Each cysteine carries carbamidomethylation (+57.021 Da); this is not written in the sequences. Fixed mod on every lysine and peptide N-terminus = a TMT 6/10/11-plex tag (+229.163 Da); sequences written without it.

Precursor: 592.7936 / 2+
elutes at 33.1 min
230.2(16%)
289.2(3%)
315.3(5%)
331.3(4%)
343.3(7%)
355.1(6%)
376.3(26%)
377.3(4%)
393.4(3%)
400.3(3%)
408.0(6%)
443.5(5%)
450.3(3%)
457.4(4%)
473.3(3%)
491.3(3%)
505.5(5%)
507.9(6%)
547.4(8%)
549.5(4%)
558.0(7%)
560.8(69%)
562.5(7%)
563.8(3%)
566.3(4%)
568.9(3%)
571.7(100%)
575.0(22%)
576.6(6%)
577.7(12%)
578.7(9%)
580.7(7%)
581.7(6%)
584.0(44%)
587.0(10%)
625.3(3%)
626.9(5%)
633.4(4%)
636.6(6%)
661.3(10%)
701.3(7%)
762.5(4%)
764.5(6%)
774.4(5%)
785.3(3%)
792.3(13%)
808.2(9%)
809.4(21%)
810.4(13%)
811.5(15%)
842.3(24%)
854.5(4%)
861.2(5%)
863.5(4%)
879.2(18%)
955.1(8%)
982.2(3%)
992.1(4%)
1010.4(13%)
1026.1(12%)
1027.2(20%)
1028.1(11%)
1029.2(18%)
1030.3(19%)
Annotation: {"315.3": "a1", "343.3": "b1", "400.3": "b2", "584.0": "parent-H2O++", "625.3": "y5", "633.4": "a4", "661.3": "b4", "774.4": "b5-H2O", "785.3": "y6", "792.3": "b5", "842.3": "y7", "861.2": "b6-H2O", "879.2": "b6", "1010.4": "b7"}
ID: LGCTMSMR
How sure: high
Mass error: +1.0 ppm | Backbone bonds with an ion: 7 of 7 | Source protein: Glutamyl-tRNA(Gln) amidotransferase subunit B, mitochondrial (GATB, O75879) | Protein positions: 320-327 | Taxon: Homo sapiens

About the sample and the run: The sample was sourced from Homo sapiens. Experimental condition: run type: fraction series; material: hiPSC-derived pancreatic endocrine cells and adult pancreatic islets (mixed in TMT pool); extract: basic pH reversed-phase peptide fraction. Enzymatic digestion was performed using trypsin. Recorded with CID fragmentation (instrument: Orbitrap Fusion). Fragment tolerance: 0.5 m/z.